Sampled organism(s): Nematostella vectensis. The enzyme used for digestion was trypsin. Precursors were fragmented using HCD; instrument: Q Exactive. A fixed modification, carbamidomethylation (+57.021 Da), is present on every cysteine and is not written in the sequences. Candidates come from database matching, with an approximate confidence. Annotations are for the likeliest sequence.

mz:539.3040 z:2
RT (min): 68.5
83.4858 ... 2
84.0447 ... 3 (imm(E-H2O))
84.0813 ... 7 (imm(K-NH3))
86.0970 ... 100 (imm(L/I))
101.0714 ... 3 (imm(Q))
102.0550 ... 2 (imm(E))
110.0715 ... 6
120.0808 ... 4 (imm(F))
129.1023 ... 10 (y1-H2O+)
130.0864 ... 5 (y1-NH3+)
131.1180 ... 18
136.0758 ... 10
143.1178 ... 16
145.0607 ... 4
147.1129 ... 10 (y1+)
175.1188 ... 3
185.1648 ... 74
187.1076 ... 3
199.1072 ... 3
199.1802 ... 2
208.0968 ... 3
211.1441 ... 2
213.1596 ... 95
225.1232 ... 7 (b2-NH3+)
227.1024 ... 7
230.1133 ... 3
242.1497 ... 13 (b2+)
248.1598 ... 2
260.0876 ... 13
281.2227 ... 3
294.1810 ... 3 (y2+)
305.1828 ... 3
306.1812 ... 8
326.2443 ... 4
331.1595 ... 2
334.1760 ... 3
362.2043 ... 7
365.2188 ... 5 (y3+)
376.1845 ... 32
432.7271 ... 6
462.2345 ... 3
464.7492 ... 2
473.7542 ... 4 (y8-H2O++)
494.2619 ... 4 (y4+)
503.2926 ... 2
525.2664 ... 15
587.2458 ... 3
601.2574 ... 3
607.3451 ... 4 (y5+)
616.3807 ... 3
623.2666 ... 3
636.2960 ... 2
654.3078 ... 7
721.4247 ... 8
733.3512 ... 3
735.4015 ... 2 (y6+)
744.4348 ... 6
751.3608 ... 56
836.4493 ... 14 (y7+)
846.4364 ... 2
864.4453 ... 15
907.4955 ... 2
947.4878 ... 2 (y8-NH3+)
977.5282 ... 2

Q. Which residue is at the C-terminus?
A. K = lysine.

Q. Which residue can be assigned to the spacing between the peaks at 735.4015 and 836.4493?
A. The gap comes to 101.0478. The residue that fits is threonine (T), residue mass 101.0477.

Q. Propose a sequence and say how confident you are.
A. {"LQTQLEAFK": 0.90}

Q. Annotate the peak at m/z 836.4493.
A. The peak at m/z 836.4493 is y7+: the last 7 residues (TQLEAFK), charge 1+.